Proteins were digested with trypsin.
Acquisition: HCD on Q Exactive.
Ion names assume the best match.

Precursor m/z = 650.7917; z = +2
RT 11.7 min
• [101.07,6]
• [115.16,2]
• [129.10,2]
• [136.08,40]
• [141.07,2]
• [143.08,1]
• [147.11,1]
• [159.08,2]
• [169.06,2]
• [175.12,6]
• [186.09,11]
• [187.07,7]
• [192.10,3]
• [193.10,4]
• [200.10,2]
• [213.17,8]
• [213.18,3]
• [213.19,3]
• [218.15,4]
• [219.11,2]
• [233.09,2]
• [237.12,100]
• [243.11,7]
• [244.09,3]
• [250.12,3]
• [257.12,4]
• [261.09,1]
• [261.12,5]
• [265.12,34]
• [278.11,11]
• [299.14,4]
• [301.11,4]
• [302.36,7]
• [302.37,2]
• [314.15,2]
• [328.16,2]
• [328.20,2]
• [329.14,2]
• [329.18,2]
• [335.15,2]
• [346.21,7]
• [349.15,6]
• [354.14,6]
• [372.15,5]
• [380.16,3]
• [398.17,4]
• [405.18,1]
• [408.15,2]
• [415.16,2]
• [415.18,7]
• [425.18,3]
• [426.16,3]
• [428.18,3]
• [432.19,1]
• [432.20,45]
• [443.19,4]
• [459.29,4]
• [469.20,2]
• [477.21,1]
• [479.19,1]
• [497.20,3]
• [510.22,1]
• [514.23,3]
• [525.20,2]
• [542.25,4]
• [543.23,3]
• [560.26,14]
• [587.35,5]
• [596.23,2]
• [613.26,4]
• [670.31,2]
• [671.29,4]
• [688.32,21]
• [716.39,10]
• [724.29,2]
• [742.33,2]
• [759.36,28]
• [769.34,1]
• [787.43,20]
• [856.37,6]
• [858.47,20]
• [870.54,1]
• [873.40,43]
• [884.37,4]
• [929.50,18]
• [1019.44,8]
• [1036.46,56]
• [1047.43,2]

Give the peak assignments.
101.07 immonium Q
136.08 immonium Y
175.12 y1
186.09 int(NA)
200.10 int(AQ)
237.12 a2
250.12 int(YN-CO)
257.12 int(QQ)
265.12 b2
278.11 int(YN)
314.15 int(NAQ)
328.16 int(AQQ)
335.15 y2
349.15 int(YNA)
415.18 y3-NH3
428.18 b3
432.20 y3
477.21 int(YNAQ)
510.22 y8-NH3^2
525.20 b4-NH3
542.25 y4-H2O
543.23 y4-NH3
560.26 y4
596.23 b5-NH3
613.26 b5
671.29 y5-NH3
688.32 y5
724.29 b6-NH3
742.33 y6-NH3
759.36 y6
856.37 y7-NH3
873.40 y7
1019.44 y8-NH3
1036.46 y8

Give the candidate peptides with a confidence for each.
TYYNAQQPC(+57.02)R 99%
Probable second peptide in the scan: ADGQAAAEQIQAK, charge 2, m/z 650.83; its peaks: y1 147.11, b2 187.07, y2 218.15, b3 244.09, y3 346.21, b4 372.15, b5 443.19, y4 459.29, b6 514.23, y5 587.35, y6 716.39, y7 787.43, y8 858.47, y9 929.50